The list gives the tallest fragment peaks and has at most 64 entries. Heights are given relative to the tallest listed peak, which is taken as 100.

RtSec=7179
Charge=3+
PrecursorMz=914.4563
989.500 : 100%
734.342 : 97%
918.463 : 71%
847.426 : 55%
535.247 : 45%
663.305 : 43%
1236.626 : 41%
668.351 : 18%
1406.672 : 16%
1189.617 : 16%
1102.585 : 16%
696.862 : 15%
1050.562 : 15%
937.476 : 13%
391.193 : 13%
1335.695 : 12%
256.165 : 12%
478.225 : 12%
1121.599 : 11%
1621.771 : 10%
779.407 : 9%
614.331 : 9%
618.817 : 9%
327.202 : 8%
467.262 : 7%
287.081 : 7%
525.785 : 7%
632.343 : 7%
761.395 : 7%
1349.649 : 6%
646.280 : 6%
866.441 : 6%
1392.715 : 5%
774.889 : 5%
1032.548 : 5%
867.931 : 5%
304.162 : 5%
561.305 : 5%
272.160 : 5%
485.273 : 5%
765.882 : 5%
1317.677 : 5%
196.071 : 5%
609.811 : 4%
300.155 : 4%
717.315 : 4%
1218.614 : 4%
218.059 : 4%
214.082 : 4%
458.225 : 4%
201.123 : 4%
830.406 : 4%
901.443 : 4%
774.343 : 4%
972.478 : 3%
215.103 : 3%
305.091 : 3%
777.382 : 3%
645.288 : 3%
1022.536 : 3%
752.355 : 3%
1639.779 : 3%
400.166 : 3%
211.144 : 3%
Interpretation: VGVAGTFFSALADVGC(+57.02)SIAAIAQGSSER
Estimated confidence: very strong, 99%
PTMs: carbamidomethylation on C16; Chemical formula: C118H189N33O40S; Theoretical neutral mass: 2740.3490 Da; Mass error: -0.7 ppm; Matched intensity: 87%; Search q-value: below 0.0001; Precursor neutral mass: 2740.347 Da
Peak assignments:
y2 +ER	304.162
y3 +S	391.193
y4 +S	478.225
y5 +G	535.247
y6 +Q	663.305
y7 +A	734.342
y8 +I	847.426
y9 +A	918.463
y10 +A	989.500
y11 +I	1102.585
y12 +S	1189.617
y13 +C(+57.02)	1349.649
y14 +G	1406.672
b3 +VGV	256.165
b4 +A	327.202
b6 +GT	485.273
b7 +F	632.343
b8 +F	779.407
b9 +S	866.441
b10 +A	937.476
b11 +L	1050.562
b12 +A	1121.599
b13 +D	1236.626
b14 +V	1335.695
b15 +G	1392.715
b17 +C(+57.02)S	1639.779
y6-NH3	646.280
y7-NH3	717.315
y8-NH3	830.406
y9-NH3	901.443
y10-NH3	972.478
b6-H2O	467.262
b7-H2O	614.331
b8-H2O	761.395
b11-H2O	1032.548
b13-H2O	1218.614
b14-H2O	1317.677
b17-H2O	1621.771
internal SI	201.123
internal DV	215.103
internal GC(+57.02)	218.059
internal SAL	272.160
internal GC(+57.02)S-H2O	287.081
internal LAD	300.155
internal GC(+57.02)S	305.091

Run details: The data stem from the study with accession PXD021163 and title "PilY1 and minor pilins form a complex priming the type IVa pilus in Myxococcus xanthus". Organism(s): Myxococcus xanthus DK 1622. The sample: strain: DK1622 derivative. Digestion enzyme: trypsin. Mass spectrometer used: Q Exactive.